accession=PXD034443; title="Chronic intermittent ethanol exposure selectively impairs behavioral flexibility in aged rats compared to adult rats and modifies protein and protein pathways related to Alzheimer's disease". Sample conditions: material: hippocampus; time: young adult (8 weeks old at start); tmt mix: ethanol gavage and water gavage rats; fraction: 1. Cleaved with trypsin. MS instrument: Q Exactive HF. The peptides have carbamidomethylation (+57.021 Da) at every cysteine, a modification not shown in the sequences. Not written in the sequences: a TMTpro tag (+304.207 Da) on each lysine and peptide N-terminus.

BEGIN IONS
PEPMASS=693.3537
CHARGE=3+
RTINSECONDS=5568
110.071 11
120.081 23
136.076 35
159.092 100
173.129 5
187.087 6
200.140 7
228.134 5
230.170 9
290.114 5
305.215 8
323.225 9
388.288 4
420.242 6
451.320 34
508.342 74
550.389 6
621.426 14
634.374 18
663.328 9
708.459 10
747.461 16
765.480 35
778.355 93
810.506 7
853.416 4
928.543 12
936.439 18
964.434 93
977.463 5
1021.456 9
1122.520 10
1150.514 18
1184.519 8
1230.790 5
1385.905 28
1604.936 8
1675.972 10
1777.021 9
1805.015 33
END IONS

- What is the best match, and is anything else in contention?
  DNEDWWYGSLGK (0.99)

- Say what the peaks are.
  immonium Y (136.076) | immonium W (159.092) | intact tag (305.215) | b1 (420.242) | y1 (451.320) | y2 (508.342) | y3 (621.426) | b3 (663.328) | y4 (708.459) | y5 (765.480) | b4 (778.355) | y6 (928.543) | a5 (936.439) | b5 (964.434) | a6 (1122.520) | b6 (1150.514)

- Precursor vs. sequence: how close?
  The calculated m/z equals 693.3540; accordingly, the error equals -0.4 ppm.

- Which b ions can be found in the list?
  b1, b3, b4, b5 and b6.

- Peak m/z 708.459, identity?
  m/z 708.459 = y4; the last 4 residues (SLGK), charge 1+.

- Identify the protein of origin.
  Jouberin (Ahi1, Q6DTM3), residues 936 to 947.